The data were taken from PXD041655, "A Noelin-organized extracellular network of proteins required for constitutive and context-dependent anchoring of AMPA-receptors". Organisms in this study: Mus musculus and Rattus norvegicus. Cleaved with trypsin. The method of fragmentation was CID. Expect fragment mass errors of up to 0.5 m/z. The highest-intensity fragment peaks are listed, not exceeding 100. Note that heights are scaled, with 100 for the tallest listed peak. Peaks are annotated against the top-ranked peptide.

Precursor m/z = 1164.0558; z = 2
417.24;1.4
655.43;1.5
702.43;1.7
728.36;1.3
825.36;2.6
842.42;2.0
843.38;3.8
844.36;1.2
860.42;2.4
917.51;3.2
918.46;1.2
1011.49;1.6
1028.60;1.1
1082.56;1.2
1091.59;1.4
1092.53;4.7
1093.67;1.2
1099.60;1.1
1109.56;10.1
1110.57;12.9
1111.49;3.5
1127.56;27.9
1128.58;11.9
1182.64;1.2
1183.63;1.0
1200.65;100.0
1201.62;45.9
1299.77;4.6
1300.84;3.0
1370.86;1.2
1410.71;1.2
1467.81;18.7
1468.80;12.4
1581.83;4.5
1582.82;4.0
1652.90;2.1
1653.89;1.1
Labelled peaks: nothing assigned
Proposed peptides: no reliable match
Observed mass: 2326.097 Da